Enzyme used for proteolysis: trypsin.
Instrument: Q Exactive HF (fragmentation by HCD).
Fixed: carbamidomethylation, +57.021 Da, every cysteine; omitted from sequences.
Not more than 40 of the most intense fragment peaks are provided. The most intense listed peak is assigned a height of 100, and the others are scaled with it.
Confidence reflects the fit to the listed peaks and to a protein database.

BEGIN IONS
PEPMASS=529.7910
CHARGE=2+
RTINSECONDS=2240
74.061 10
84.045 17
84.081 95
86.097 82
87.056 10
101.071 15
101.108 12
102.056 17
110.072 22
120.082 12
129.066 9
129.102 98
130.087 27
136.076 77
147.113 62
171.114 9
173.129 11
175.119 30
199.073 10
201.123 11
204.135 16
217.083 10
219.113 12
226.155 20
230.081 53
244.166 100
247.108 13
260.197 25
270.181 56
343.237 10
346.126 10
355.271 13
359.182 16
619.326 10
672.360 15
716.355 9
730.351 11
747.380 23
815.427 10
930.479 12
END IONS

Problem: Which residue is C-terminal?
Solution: Lysine, K.

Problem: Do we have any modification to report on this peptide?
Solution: No.

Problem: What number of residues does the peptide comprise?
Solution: 9 amino acid residues.

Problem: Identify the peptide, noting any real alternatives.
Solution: KSEEIEVPK - confident

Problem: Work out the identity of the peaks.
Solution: 147.113: y1+; 244.166: y2+; 343.237: y3+; 930.479: y8+; 716.355: b6+; 815.427: b7+; 129.102: y1-H2O+; 130.087: y1-NH3+; 226.155: y2-H2O+; 101.108: a1+; 346.126: int SEE; 84.045: immonium E-H2O; 84.081: immonium K-NH3; 86.097: immonium L/I; 102.056: immonium E

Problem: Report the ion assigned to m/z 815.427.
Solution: The ion at m/z 815.427 is b7+, corresponding to the first 7 residues (KSEEIEV), charge 1+.